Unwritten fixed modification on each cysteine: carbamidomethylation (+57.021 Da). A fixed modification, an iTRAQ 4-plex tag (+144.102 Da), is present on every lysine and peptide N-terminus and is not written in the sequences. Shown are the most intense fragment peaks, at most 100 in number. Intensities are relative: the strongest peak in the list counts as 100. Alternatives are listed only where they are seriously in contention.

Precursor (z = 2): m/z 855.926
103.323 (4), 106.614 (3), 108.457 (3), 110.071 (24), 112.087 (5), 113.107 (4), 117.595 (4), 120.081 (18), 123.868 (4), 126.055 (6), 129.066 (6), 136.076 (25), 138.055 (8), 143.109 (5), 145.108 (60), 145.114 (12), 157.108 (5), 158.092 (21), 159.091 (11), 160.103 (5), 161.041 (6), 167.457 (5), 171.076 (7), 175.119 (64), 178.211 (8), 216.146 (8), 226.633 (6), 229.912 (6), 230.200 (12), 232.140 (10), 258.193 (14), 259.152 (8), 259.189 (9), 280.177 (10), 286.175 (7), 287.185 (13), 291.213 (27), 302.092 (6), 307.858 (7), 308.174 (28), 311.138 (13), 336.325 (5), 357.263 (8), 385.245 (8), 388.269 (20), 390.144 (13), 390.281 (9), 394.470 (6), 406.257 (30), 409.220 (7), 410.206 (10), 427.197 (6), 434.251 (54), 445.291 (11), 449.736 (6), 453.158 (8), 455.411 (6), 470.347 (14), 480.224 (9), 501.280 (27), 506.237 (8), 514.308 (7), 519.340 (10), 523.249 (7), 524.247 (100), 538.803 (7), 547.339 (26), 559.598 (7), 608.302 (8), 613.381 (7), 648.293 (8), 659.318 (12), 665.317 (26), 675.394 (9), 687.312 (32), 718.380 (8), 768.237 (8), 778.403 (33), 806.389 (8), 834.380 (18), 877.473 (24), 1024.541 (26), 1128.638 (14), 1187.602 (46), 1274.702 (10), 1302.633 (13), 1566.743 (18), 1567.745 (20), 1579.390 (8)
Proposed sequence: YTDYFVIGSGTSTR
Match probability: 0.99
Alternative assignments: none in contention
Chemical formula: C74[13C]3H115N18[15N]O25; Monoisotopic mass: 1709.8383 Da; Matched intensity: 48%; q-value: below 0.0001; Measured neutral mass: 1709.837 Da
Identified fragments: 112.087 is imm. R-17, 120.081 is imm. F, 136.076 is imm. Y, 145.108 is intact tag, 157.108 is y1-18, 158.092 is y1-17, 175.119 is y1, 280.177 is a1, 308.174 is b1, 409.220 is b2, 410.206 is internal-YFV, 506.237 is b3-18, 524.247 is b3, 608.302 is y6, 648.293 is y7-17, 659.318 is a4, 665.317 is y7, 687.312 is b4, 778.403 is y8, 806.389 is a5, 834.380 is b5, 877.473 is y9, 1024.541 is y10, 1187.602 is y11, 1302.633 is y12

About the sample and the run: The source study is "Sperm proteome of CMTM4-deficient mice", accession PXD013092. The biological source of the sample is Mus musculus. Sample conditions: material: sperm; itraq mix: Cmtm4 knockout and wild type. Proteolytic enzyme: trypsin. Measurements were performed with Q Exactive as the instrument.